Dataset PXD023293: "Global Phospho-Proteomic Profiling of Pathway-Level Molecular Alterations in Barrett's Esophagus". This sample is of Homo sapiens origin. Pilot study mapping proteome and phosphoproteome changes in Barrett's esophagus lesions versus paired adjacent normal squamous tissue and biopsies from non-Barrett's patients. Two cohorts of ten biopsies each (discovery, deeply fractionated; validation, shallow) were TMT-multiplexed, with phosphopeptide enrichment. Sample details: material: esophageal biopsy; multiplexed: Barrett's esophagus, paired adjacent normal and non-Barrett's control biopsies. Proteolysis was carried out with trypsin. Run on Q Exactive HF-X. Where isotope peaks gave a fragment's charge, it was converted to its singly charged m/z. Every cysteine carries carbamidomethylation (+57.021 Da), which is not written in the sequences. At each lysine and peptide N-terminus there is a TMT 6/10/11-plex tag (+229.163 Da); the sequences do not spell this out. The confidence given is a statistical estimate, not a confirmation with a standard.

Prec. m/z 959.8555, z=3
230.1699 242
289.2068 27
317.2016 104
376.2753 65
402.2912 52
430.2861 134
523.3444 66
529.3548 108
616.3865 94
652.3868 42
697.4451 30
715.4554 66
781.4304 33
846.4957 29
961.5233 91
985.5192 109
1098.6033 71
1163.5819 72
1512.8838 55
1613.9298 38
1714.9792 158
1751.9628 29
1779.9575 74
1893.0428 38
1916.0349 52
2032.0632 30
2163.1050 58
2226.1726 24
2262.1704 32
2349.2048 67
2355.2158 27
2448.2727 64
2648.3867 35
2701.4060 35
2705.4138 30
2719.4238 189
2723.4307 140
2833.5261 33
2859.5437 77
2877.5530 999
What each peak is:
m/z 376.28: y1 +K
m/z 523.34: y2 +F
m/z 652.39: y3 +E
m/z 781.43: y4 +E
m/z 985.52: y6 +GF
m/z 1098.60: y7 +L
m/z 1512.88: y9 +GK
m/z 1613.93: y10 +T
m/z 1714.98: y11 +T
m/z 2032.06: y14 +DSD
m/z 2163.11: y15 +M
m/z 2262.17: y16 +V
m/z 2349.20: y17 +S
m/z 2448.27: y18 +V
m/z 317.20: b1 +S
m/z 430.29: b2 +I
m/z 529.35: b3 +V
m/z 616.39: b4 +S
m/z 715.46: b5 +V
m/z 846.50: b6 +M
m/z 961.52: b7 +D
m/z 1163.58: b9 +SD
m/z 1779.96: b13
m/z 1893.04: b14 +L
m/z 2226.17: b17 +GFE
m/z 2355.22: b18 +E
m/z 697.45: b5-18
m/z 289.21: a1
m/z 402.29: a2
m/z 1751.96: a13
m/z 2877.55: p
m/z 230.17: whole tag
Peptide call: SIVSVMDSDTTGKLGFEEFK
Reliability: 0.99
Chemical formula: C120[13C]12H212N25[15N]3O40S | Calculated mass: 2876.5450 Da | Precursor error: -0.1 ppm | Backbone bonds with an ion: 16 of 19 | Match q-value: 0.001 | Organism: Homo sapiens | Precursor neutral mass: 2876.545 Da